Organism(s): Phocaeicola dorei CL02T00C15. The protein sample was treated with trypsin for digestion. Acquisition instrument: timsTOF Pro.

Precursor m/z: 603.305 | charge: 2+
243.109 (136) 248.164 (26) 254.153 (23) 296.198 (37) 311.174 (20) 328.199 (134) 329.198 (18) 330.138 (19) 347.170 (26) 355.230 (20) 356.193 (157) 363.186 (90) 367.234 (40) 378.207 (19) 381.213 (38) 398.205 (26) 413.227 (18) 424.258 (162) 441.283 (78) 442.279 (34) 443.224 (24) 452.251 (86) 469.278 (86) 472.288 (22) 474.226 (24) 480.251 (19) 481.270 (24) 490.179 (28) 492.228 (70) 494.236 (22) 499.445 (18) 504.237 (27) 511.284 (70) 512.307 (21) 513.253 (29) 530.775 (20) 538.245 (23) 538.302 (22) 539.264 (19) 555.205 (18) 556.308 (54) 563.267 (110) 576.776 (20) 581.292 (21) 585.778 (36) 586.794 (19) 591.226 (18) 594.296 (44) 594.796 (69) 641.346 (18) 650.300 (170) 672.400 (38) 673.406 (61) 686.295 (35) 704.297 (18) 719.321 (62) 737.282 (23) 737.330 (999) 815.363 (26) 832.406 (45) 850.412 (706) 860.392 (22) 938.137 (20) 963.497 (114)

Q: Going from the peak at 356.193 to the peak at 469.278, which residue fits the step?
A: The two peaks differ by 113.085; this matches leucine or isoleucine (L/I), residue mass 113.084.

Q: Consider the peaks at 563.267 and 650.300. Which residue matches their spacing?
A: They sit 87.033 apart, and that matches serine (S) (residue mass 87.032).

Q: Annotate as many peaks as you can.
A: y3 (363.186); y4 (492.228); y5 (563.267); y6 (650.300); y7 (737.330); y8 (850.412); y9 (963.497); b3 (243.109); b4 (356.193); b5 (469.278); b6 (556.308); y7-H2O (719.321); y8-H2O (832.406); b5-NH3 (452.251); b6-H2O (538.302); a4 (328.199); a5 (441.283); precursor-H2O^2 (594.296); precursor-NH3^2 (594.796)

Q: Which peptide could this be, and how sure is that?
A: GANLLSSAEDTK
ID confidence: confident, 99%

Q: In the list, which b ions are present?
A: b3, b4, b5 and b6.